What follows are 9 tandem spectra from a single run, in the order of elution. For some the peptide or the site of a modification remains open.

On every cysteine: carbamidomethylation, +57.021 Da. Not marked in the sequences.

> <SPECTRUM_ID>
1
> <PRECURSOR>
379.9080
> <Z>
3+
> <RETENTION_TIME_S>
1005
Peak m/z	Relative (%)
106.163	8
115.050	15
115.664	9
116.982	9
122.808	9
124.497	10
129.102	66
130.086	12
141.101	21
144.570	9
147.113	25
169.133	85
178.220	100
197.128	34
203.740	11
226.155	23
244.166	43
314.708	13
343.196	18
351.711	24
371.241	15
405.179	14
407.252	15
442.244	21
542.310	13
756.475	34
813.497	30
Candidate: KPVGAAK[GG]KPK [possible]; or KPVGAAKK[GG]PK [possible]
The site of the modification is ambiguous.
Organism: Homo sapiens
Peak assignments (top candidate): y1-H2O = 129.102; y2 = 244.166; y6 = 756.475; y7 = 813.497; y1 = 147.113; b2 = 226.155; internal-GAAK[GG] = 442.244; y7 2+ = 407.252; y1-NH3 = 130.086

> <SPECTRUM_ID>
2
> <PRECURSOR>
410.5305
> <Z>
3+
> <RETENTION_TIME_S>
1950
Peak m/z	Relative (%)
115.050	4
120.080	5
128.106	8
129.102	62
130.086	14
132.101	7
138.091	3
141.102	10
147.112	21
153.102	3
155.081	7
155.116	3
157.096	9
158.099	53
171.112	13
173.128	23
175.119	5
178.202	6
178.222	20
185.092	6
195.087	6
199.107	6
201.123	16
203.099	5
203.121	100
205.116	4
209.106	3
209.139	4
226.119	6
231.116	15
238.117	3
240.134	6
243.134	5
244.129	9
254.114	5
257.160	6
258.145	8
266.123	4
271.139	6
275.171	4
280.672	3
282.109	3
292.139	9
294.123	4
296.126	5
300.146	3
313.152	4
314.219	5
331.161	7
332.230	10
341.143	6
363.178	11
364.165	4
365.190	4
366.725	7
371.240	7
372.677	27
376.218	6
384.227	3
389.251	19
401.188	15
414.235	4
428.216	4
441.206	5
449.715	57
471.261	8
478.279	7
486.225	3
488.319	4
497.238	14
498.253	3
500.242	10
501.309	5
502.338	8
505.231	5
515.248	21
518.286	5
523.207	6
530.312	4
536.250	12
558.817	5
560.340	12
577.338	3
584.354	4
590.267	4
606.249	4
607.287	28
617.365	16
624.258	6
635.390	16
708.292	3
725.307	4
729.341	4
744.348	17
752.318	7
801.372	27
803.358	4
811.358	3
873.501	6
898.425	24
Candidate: GEK[GG]GEQGEPGK [unlikely]
Peak assignments: y1-H2O = 129.102; y8 = 801.372; y7 2+ = 372.677; y1 = 147.112; y7 = 744.348; y8 2+ = 401.188; y1-NH3 = 130.086; y5 2+ = 244.129; b6-H2O = 725.307; y7-NH3 2+ = 364.165; b4 = 486.225

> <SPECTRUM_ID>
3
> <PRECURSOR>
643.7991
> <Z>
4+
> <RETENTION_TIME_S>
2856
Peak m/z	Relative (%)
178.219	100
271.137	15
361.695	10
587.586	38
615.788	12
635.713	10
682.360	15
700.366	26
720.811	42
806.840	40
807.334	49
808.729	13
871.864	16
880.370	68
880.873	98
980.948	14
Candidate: LK[GG]EQSIFGDHRDEEEETHMK [possible]
Peak assignments: y14 2+ isotope = 880.873; y14 2+ = 880.370; y13 2+ isotope = 807.334; y11 2+ = 720.811; y13 2+ = 806.840; b5 = 700.366; y14-NH3 2+ = 871.864; b5-H2O = 682.360

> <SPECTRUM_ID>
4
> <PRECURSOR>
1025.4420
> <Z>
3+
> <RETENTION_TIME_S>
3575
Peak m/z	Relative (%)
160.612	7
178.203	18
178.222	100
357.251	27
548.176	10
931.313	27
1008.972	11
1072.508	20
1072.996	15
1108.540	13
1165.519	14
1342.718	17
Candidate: [Gln->pyro-Glu]-QSCEEENAGAEDQDGEGEGSK[GG]TALQPLK [possible]
Peak assignments: b8 = 931.313; y3 = 357.251; y20 2+ = 1072.508; y12 = 1342.718

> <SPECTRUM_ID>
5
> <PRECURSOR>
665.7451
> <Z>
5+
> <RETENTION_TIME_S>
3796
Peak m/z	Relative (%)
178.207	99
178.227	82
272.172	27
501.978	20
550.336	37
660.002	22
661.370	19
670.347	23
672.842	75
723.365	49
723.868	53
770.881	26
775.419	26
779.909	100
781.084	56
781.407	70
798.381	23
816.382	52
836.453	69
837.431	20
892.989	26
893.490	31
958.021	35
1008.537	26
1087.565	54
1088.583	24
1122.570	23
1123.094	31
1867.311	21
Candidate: ADK[GG]ASASAPAPASATEILLTPAREEQPPQHR [probable]
Chemical formula: C141H230N44O49
Backbone bonds with an ion: 8 of 30
Organism: Homo sapiens
Peak assignments: y13 2+ = 779.909; y11 2+ = 672.842; y14 2+ = 836.453; y21 3+ = 781.084; y12 2+ isotope = 723.868; b8 = 816.382; y12 2+ = 723.365; y15 2+ isotope = 893.490; y15 2+ = 892.989; b8-H2O = 798.381; y20 2+ = 1122.570

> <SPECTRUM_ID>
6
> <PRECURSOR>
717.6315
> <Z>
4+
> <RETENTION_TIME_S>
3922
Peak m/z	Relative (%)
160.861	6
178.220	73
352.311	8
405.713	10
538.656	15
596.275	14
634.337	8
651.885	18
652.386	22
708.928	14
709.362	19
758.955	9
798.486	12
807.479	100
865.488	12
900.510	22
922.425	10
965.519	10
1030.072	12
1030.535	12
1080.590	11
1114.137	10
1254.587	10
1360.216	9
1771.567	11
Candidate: THSVNGITEEADPTIYSGK[GG]VIRPLR [probable]
Chemical formula: C124H203N37O41
Backbone bonds with an ion: 7 of 24
Organism: Homo sapiens
Peak assignments: y13 2+ = 807.479; y10 2+ isotope = 652.386; y15 2+ = 900.510; b7 = 709.362; y10 2+ = 651.885; y13 3+ = 538.656; b6 = 596.275; b8 2+ = 405.713; b9-NH3 = 922.425; y12 2+ = 758.955

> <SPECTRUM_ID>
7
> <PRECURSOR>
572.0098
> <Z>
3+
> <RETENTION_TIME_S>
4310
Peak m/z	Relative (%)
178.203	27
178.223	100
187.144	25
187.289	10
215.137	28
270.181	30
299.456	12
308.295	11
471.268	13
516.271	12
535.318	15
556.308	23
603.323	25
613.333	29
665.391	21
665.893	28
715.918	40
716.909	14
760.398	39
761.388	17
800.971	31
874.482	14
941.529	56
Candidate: LGLTFLKPK[GG]VAAWR [probable]
Chemical formula: C82H132N22O18
Backbone bonds with an ion: 5 of 13
Organism: Homo sapiens
Peak assignments: y7 = 941.529; y11 2+ = 715.918; y13 2+ = 800.971; y10 2+ isotope = 665.893; y10 2+ = 665.391; y8 2+ = 535.318; y7 2+ = 471.268

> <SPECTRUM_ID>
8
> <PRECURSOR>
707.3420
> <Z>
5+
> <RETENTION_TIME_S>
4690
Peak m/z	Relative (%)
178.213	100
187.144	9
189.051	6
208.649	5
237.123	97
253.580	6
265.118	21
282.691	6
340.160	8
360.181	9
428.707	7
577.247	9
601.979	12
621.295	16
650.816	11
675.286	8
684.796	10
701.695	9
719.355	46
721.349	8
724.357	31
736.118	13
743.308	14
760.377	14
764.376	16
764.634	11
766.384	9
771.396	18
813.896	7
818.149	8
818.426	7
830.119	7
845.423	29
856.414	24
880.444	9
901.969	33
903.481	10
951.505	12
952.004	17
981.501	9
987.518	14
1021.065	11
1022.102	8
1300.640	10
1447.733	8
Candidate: TYVDPHTYEDPNQAVLK[GG]FTTEIHPSCVTR [probable]
Chemical formula: C155H234N42O51S
Backbone bonds with an ion: 9 of 28
Organism: Homo sapiens
Peak assignments: a2 = 237.123; y6 = 719.355; y14 2+ = 901.969; y12 2+ = 724.357; y13 2+ = 845.423; y7 = 856.414; b2 = 265.118; y19 3+ = 771.396; y15 2+ isotope = 952.004; internal-PHTYED = 743.308; y15 2+ = 951.505; y11 2+ = 650.816; y11 = 1300.640; y6 2+ = 360.181; internal-PNQ = 340.160; y7 2+ = 428.707

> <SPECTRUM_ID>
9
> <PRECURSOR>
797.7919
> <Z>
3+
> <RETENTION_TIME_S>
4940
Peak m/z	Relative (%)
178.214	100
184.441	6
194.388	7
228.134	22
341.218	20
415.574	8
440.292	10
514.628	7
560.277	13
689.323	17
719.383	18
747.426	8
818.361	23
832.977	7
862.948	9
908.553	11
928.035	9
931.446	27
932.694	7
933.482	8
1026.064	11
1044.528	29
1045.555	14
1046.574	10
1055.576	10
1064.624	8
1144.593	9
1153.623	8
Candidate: LNLVVKPLEK[GG]VLLEEGEAQR [likely]; or LNLVVK[GG]PLEKVLLEEGEAQR [unlikely]
The site of the modification is ambiguous.
Organism: Homo sapiens
Peak assignments (top candidate): y9 = 1044.528; y8 = 931.446; y7 = 818.361; b2 = 228.134; b3 = 341.218; y6 = 689.323; y5 = 560.277; y17 2+ = 1026.064

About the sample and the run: Sample from Homo sapiens. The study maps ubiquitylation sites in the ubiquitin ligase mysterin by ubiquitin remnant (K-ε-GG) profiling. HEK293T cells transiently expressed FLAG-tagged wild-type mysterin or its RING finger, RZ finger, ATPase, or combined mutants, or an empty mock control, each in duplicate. The sample: strain: HEK293T; material: cells; genotype: mysterin ATPase mutant (K2426A/K2775A) overexpression; extract: K-ε-GG ubiquitin remnant peptide enrichment. Digestion enzyme: trypsin. Instrument: Orbitrap Fusion Lumos (fragmentation by HCD).